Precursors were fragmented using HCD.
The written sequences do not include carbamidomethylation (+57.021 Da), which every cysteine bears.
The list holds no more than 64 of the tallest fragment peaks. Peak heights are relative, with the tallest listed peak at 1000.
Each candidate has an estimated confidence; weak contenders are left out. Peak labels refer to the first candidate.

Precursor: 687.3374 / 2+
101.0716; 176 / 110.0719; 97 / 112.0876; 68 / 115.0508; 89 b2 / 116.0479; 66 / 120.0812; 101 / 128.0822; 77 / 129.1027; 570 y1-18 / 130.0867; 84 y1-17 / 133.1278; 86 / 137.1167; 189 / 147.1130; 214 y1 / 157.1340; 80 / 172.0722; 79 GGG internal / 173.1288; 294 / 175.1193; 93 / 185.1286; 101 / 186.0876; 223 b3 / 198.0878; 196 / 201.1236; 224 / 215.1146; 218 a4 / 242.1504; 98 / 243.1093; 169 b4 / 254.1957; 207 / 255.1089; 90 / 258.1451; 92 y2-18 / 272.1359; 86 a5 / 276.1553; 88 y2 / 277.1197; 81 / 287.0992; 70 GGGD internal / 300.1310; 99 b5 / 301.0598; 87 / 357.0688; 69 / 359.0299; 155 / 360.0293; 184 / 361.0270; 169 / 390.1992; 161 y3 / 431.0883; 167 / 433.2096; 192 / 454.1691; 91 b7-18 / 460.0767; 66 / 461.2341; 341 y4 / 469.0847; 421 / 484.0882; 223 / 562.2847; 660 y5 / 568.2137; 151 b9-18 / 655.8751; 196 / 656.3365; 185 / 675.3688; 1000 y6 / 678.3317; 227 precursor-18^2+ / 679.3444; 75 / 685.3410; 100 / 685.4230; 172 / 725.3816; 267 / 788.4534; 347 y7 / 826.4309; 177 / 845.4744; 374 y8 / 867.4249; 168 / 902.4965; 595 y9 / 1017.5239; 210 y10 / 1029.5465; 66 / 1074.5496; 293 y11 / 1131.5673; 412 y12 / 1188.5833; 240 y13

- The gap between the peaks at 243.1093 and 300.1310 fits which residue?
  The difference is 57.0217, which corresponds to glycine (G), residue mass 57.0215.

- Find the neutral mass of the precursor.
  Neutral mass = 2 × (m/z − 1.00728) = 1372.660 Da.

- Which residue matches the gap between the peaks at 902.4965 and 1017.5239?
  With a residue mass of 115.0269, aspartate (D) matches the gap of 115.0274.

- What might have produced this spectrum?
  GGAGGGDGGILTANEK
ID confidence: 99%

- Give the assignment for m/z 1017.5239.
  m/z 1017.5239 is labelled y10, which refers to the last 10 residues (DGGILTANEK), charge 1+.

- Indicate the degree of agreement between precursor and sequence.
  Since the calculated m/z is 687.3364, the error works out to +1.4 ppm.

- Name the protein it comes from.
  Keratin, type I cytoskeletal 9 (KRT9, P35527), residues 139 to 154.

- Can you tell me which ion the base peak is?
  mz=675.3688; ion=y6; description=the last 6 residues (LTANEK), charge 1+